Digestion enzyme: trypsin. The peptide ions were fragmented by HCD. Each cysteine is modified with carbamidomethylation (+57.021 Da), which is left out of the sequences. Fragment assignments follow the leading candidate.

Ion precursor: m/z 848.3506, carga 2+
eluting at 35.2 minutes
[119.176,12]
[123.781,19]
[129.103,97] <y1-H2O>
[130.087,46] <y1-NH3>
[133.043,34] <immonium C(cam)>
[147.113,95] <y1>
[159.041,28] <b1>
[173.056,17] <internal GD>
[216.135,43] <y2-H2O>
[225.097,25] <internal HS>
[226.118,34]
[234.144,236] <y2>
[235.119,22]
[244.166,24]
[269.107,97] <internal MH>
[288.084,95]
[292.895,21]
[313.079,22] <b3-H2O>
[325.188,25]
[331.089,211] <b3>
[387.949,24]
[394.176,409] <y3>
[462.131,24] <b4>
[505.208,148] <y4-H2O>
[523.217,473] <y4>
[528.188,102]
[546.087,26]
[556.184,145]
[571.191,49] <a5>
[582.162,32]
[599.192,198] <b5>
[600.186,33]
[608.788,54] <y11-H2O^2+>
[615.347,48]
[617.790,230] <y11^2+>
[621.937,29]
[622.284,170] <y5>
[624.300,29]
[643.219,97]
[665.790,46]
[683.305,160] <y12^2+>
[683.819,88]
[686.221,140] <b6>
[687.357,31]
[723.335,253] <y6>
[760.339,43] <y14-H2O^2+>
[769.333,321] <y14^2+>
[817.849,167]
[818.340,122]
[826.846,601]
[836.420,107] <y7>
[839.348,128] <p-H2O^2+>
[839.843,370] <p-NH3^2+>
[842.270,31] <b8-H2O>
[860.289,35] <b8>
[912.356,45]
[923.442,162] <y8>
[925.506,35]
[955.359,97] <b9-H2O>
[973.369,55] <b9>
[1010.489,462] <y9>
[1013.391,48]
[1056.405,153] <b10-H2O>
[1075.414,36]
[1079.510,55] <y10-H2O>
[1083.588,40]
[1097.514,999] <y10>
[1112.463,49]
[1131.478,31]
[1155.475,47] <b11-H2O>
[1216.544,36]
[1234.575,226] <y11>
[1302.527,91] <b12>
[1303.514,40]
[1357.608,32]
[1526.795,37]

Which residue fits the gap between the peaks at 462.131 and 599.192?
A gap of 137.061 fits histidine (H), residue mass 137.059.

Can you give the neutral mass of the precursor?
Take the m/z, subtract 1.00728, multiply what remains by 2, and you get 1694.687 Da.

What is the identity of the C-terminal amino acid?
That is lysine (K).

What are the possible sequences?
{"(carb)-DGDMHSSSLTVECSK": "confident"}

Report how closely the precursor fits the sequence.
The calculated m/z is 848.3511, so the error is -0.6 ppm.